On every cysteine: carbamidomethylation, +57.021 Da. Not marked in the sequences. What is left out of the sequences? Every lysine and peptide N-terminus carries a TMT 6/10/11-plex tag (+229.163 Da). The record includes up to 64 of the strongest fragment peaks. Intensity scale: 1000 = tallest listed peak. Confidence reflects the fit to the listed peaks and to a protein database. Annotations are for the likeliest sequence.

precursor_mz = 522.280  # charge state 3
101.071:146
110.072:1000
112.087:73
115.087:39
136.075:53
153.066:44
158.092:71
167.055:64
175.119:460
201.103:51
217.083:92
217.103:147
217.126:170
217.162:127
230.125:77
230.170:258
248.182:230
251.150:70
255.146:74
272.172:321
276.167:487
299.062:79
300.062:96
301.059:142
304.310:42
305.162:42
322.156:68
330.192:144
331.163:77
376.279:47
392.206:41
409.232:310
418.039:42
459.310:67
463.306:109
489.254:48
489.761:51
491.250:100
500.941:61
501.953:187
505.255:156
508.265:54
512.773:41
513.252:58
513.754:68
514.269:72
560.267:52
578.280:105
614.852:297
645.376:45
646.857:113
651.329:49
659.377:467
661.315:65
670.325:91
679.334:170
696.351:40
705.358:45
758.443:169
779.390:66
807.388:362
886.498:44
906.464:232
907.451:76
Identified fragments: 110.072 -> immonium H, 659.377 -> y5, 175.119 -> y1, 807.388 -> b5, 272.172 -> y2, 409.232 -> y3, 230.170 -> whole tag, 906.464 -> b6, 679.334 -> b4, 758.443 -> y6, 101.071 -> immonium Q, 330.192 -> y5++, 578.280 -> b3, 491.250 -> b2, 255.146 -> y2-NH3, 112.087 -> immonium R-NH3, 158.092 -> y1-NH3, 251.150 -> int. HL, 513.754 -> b7-NH3++, 779.390 -> a5, 661.315 -> b4-H2O, 513.252 -> b7-H2O++, 560.267 -> b3-H2O, 886.498 -> y7, 392.206 -> y3-NH3
Leading candidate: TCSTQVHLHPR [0.99]
PTMs: only the fixed ones; Chemical formula: C63[13C]4H110N21[15N]O19S; Theoretical neutral mass: 1563.8143 Da; Intensity explained: 56%; Protein: Ubiquitin carboxyl-terminal hydrolase CYLD (Cyld, Q66H62); Position in protein: 816-826; Measured neutral mass: 1563.818 Da

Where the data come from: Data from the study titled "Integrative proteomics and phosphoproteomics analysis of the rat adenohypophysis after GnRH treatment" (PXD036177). Organism of origin: Rattus norvegicus. Conditions of this sample: material: adenohypophysis; multiplexed conditions: negative control and GnRH (gonadorelin) treated. Digest: trypsin. The fragmentation method was HCD, and the measurements were made on Q Exactive HF.